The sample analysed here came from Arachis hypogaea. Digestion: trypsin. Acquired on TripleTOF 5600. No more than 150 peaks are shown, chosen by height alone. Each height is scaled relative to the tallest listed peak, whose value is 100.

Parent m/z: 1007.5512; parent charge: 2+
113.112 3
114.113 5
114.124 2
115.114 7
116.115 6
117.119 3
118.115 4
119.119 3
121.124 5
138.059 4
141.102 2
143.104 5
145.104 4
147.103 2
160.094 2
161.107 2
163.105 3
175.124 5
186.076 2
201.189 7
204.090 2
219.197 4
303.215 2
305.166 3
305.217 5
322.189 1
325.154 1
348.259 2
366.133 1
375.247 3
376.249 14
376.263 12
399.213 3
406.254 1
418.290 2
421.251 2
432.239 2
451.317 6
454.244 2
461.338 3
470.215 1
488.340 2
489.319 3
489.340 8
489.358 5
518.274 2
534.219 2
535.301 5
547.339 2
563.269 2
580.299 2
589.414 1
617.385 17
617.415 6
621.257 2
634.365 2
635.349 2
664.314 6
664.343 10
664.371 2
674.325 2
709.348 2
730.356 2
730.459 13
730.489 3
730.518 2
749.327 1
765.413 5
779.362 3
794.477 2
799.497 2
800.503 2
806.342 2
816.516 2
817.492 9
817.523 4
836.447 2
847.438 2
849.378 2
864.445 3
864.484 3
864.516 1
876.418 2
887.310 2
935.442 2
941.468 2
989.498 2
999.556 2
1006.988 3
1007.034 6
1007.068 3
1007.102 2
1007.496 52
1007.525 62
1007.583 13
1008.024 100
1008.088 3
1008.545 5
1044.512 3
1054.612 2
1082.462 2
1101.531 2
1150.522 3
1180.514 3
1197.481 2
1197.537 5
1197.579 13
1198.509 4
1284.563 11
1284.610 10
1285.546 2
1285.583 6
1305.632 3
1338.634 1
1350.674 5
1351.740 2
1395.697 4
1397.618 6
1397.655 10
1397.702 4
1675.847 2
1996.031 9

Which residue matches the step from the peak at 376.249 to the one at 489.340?
Peak-to-peak difference 113.091; matches leucine or isoleucine (L/I), residue mass 113.084.

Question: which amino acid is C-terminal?
The residue is arginine (R).

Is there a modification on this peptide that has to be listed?
Yes. The peptide carries the following: an iTRAQ 8-plex tag on the N-terminus.

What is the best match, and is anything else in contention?
[+304.2054]-ALQISPGTYDENVFR
Confidence: 99%

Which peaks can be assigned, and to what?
[(113.11, "reporter ion"), (114.11, "reporter ion"), (115.11, "reporter ion"), (116.12, "reporter ion"), (117.12, "reporter ion"), (118.12, "reporter ion"), (119.12, "reporter ion"), (305.17, "y2-NH3"), (322.19, "y2"), (348.26, "a1"), (376.25, "b1"), (421.25, "y3"), (461.34, "a2"), (489.34, "b2"), (518.27, "y4-NH3"), (534.22, "int(PGTYD)"), (535.30, "y4"), (617.39, "b3"), (664.34, "y5"), (730.49, "b4"), (779.36, "y6"), (799.50, "b5-H2O"), (800.50, "b5-H2O isotope"), (817.52, "b5"), (1007.53, "parent++"), (1008.02, "parent++ isotope"), (1054.61, "b8-H2O"), (1180.51, "y10-NH3"), (1197.54, "y10"), (1284.56, "y11"), (1397.66, "y12"), (1675.85, "b13-NH3")]